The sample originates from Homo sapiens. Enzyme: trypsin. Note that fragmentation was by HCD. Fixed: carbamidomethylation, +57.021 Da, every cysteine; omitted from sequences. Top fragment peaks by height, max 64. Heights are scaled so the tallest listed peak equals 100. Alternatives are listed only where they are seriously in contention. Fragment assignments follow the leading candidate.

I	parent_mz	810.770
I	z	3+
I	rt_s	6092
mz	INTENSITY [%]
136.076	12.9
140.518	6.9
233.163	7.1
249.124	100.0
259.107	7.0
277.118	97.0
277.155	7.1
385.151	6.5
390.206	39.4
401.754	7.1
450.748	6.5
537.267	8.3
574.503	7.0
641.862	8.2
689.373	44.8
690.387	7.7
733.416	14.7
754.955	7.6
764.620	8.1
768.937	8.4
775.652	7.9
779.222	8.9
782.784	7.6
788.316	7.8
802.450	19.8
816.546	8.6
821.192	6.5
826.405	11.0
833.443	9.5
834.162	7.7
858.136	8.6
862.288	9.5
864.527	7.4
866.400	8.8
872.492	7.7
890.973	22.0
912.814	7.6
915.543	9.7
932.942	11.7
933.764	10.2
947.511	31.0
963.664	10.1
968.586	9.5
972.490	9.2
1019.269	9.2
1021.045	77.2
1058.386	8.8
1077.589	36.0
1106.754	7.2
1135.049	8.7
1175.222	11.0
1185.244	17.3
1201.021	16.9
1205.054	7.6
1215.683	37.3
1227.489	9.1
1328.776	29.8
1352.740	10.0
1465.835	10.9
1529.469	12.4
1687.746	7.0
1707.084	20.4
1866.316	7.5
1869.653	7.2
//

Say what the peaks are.
y5 (689.37), y6 (802.45), y7 (915.54), y10 (1215.68), y11 (1328.78), y12 (1465.84), y12²⁺ (733.42), y13²⁺ (768.94), y15²⁺ (890.97), y16²⁺ (947.51), y18²⁺ (1077.59), b2 (277.12), b3 (390.21), b4 (537.27), b17²⁺ (1021.05), b2-H2O (259.11), a2 (249.12), int(YI) (277.16), Imm-Y (136.08)

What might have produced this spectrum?
(ac)-AYIFIDEAHITQALIWLSQR
Probability: 0.90

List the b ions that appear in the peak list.
b2, b3, b4 and b17.

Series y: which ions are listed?
y5, y6, y7, y10, y11, y12, y13, y15, y16 and y18.